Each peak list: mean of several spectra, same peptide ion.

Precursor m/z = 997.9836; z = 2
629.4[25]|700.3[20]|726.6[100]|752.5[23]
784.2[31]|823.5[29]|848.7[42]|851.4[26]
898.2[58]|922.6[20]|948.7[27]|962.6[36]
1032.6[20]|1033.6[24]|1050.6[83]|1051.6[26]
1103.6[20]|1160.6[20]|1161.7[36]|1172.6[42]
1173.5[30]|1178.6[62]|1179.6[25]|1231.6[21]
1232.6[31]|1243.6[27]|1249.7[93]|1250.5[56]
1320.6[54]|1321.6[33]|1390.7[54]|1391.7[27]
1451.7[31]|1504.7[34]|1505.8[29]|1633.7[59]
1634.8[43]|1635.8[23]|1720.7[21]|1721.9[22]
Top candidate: VTVEDMAAQARAFNESQK (0.99)
Modifications: none | Elemental formula: C83H135N25O30S | Calculated monoisotopic mass: 1993.9527 Da | Intensity explained: 83% | Protein: Nascent polypeptide-associated complex subunit alpha (egd2, P87147) | Residues: 76-93 | Organism: Schizosaccharomyces pombe
Identified fragments: [(752.5, "y6+"), (823.5, "y7+"), (1050.6, "y9+"), (1178.6, "y10+"), (1249.7, "y11+"), (1320.6, "y12+"), (1451.7, "y13+"), (726.6, "y13++"), (784.2, "y14++"), (848.7, "y15++"), (898.2, "y16++"), (948.7, "y17++"), (1172.6, "b11+"), (1243.6, "b12+"), (1390.7, "b13+"), (1504.7, "b14+"), (1633.7, "b15+"), (1720.7, "b16+"), (1032.6, "y9-H2O+"), (1033.6, "y9-NH3+"), (1160.6, "y10-H2O+"), (1231.6, "y11-H2O+"), (1051.6, "y9+ 13C"), (1173.5, "b11+ 13C"), (1179.6, "y10+ 13C"), (1250.5, "y11+ 13C"), (1321.6, "y12+ 13C"), (1391.7, "b13+ 13C"), (1505.8, "b14+ 13C"), (1634.8, "b15+ 13C")]

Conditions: Sampled organism(s): Schizosaccharomyces pombe. For these spectra the fragmentation method was CID. Expect fragment mass errors of up to 0.5 m/z.